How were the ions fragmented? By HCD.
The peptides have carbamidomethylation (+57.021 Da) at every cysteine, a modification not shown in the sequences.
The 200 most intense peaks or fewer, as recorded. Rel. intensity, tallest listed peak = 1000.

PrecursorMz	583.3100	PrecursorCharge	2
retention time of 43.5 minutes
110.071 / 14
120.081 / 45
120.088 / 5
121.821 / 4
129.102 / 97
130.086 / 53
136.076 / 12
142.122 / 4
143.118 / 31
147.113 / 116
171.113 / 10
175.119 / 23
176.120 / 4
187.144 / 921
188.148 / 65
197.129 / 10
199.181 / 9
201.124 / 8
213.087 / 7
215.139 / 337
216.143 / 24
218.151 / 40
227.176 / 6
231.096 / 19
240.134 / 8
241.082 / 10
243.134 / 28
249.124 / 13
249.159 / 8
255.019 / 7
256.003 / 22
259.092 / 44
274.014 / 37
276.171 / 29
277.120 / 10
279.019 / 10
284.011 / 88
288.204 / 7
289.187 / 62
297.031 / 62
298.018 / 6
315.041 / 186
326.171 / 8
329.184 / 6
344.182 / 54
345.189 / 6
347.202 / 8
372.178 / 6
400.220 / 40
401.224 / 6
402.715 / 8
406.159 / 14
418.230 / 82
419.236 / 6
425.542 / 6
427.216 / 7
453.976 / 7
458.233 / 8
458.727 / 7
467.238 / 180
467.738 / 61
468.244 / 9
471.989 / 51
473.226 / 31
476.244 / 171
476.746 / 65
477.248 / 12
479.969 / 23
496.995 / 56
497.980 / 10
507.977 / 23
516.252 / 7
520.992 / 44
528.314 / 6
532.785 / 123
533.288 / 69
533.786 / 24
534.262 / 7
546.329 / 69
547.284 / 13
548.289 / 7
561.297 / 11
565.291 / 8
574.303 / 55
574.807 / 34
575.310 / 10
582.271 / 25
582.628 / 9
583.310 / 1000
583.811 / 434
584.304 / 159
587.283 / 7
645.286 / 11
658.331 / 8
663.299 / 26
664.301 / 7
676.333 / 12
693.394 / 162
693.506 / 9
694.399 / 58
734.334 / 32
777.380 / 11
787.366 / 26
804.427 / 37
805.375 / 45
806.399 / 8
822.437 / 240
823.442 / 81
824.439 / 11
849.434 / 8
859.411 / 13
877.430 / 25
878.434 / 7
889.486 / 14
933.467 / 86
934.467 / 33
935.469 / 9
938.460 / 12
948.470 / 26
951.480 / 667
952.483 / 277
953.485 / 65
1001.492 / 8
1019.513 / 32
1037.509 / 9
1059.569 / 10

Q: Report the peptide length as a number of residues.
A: It has 10 residues.

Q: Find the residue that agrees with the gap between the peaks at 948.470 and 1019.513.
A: With a residue mass of 71.037, alanine (A) matches the gap of 71.043.

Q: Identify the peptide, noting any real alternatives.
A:
1. TLEEFKEAAK | confident

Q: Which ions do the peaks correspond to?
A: 120.081 imm. F, 129.102 y1-H2O, 130.086 y1-NH3, 147.113 y1, 187.144 a2, 188.148 a2 13C, 197.129 b2-H2O, 201.124 y2-NH3, 215.139 b2, 216.143 b2 13C, 218.151 y2, 231.096 internal-EE-CO, 241.082 internal-EE-H2O, 243.134 internal-LE, 249.124 internal-EF-CO, 259.092 internal-EE, 276.171 internal-FK, 277.120 internal-EF, 289.187 y3, 326.171 b3-H2O, 329.184 internal-KEA, 344.182 b3, 347.202 y6^2, 372.178 internal-LEE, 400.220 y4-H2O, 401.224 y4-H2O 13C, 402.715 y7-H2O^2, 406.159 internal-EEF, 418.230 y4, 419.236 y4 13C, 467.238 y8-H2O^2, 467.738 y8-H2O^2 13C, 473.226 b4, 476.244 y8^2, 476.746 y8^2 13C, 477.248 y8^2 13C2, 528.314 y5-H2O, 532.785 y9^2, 533.288 y9^2 13C, 533.786 y9^2 13C2, 546.329 y5, 574.303 precursor-H2O^2, 574.807 precursor-H2O^2 13C, 575.310 precursor-H2O^2 13C2, 583.310 precursor^2, 583.811 precursor^2 13C, 693.394 y6, 694.399 y6 13C, 804.427 y7-H2O, 822.437 y7, 823.442 y7 13C, 824.439 y7 13C2, 849.434 a7, 877.430 b7, 878.434 b7 13C, 933.467 y8-H2O, 934.467 y8-H2O 13C, 935.469 y8-H2O 13C2, 948.470 b8, 951.480 y8, 952.483 y8 13C, 953.485 y8 13C2, 1001.492 b9-H2O, 1019.513 b9